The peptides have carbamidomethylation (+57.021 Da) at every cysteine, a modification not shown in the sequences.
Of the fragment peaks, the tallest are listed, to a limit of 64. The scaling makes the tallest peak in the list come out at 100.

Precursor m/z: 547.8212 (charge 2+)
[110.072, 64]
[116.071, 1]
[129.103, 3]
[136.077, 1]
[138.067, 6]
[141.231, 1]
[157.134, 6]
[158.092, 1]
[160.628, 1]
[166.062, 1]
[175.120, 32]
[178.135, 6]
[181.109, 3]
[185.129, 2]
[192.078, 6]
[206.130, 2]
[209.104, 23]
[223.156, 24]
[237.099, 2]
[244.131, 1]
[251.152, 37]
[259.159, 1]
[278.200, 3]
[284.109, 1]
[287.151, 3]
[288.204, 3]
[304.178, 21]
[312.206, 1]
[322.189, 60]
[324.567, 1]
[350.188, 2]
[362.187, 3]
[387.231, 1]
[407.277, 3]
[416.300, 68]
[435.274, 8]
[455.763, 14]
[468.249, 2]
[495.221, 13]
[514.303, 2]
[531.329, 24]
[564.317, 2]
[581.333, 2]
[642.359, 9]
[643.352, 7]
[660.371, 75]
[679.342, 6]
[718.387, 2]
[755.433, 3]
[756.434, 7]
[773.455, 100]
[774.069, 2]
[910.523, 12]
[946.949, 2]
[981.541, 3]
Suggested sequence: LAHLEDKLR - secure
Modifications: none
Elemental formula: C48H83N15O14
Theoretical neutral mass: 1093.6244 Da
Bond coverage: 7 of 8
Measured neutral mass: 1093.628 Da
Fragment assignments:
175.120,y1+ +R
288.204,y2+ +L
416.300,y3+ +K
531.329,y4+ +D
660.371,y5+ +E
773.455,y6+ +L
387.231,y6++
910.523,y7+ +H
455.763,y7++
185.129,b2+ +LA
322.189,b3+ +H
435.274,b4+ +L
564.317,b5+ +E
679.342,b6+ +D
158.092,y1-NH3+
514.303,y4-NH3+
642.359,y5-H2O+
756.434,y6-NH3+
304.178,b3-H2O+
157.134,a2+
407.277,a4+
181.109,int(AH-CO)
209.104,int(AH)
223.156,int(HL-CO)
244.131,int(DK)
251.152,int(HL)
495.221,int(HLED)
110.072,immonium H

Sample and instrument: Sample organism: Homo sapiens. Digest: trypsin. How were the ions fragmented? By HCD.